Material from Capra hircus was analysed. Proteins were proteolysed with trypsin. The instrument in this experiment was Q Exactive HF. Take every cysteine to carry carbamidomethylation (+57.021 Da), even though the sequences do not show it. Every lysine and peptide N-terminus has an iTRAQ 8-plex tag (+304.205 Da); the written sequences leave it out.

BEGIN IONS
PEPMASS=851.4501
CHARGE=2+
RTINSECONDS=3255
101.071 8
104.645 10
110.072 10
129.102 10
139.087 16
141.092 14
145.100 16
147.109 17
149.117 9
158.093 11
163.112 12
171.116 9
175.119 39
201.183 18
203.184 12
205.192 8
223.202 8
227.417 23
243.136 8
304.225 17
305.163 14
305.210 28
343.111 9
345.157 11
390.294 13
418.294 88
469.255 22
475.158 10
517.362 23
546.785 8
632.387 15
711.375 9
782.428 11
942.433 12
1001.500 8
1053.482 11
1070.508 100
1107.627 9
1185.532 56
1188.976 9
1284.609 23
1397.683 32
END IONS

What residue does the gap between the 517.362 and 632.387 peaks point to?
The residue matching the gap of 115.025 is asparagine (N) with deamidation, residue mass 115.027.

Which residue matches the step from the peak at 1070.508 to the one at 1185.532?
A difference of 115.024 is observed; it matches asparagine (N) with deamidation, residue mass 115.027.

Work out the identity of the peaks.
101.071 imm Q, 158.093 y1-NH3, 175.119 y1, 305.163 y2-NH3, 305.210 cleaved tag, 345.157 int CAL, 418.294 b1, 469.255 y3, 475.158 int N(deam)QCA, 517.362 b2, 632.387 b3, 711.375 y5, 782.428 y6, 942.433 y7, 1053.482 y8-NH3, 1070.508 y8, 1185.532 y9, 1284.609 y10

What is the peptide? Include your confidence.
LVN(deam)QCALEFFR (secure)

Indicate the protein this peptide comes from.
NADH dehydrogenase [ubiquinone] 1 alpha subcomplex subunit 8 (A0A8C2PMF0), residues 140 to 150 (shared; other genes: 4).

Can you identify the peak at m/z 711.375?
m/z 711.375 is y5: the last 5 residues (LEFFR), charge 1+.

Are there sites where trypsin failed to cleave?
No.